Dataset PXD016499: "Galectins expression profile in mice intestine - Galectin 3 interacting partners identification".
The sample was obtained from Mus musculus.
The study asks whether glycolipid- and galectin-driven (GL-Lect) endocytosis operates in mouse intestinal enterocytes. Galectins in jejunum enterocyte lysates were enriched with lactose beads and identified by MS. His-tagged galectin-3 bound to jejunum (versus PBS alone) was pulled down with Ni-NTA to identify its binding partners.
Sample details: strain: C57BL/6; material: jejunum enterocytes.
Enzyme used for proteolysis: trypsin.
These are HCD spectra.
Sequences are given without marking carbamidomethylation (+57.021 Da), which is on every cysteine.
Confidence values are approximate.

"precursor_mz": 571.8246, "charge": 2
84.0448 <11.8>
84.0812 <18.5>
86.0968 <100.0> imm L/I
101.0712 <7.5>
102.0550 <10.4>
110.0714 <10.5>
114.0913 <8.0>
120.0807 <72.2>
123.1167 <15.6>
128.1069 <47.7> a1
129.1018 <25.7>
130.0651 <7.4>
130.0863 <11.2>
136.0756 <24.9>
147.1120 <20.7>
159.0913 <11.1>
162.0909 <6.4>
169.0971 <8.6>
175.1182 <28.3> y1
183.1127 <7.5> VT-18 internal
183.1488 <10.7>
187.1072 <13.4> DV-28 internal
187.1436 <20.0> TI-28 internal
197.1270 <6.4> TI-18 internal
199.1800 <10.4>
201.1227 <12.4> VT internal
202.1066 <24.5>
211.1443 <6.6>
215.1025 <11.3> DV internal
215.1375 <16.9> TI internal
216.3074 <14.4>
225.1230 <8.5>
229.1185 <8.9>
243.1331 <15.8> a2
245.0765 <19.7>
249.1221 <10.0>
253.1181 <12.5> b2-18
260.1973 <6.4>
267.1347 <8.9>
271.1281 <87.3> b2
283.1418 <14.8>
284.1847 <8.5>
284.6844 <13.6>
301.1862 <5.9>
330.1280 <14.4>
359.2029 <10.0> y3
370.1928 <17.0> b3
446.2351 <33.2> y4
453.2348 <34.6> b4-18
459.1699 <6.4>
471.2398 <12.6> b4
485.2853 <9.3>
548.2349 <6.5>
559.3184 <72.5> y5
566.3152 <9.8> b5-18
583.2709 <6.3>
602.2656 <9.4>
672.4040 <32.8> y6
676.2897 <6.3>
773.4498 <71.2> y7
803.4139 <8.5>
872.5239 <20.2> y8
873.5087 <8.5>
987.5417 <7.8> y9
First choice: (ac)-LDVTILSPSR (confidence 90%)
Calculated mass: 1141.6343 Da; Error: +0.3 ppm; Intensity explained: 58%; Bonds covered: 8 of 9; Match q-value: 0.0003; From protein: Filamin-B (Flnb, Q80X90); Protein positions: 977-986; Species: Mus musculus; Neutral mass: 1141.635 Da; Order taken from the database: P8-S9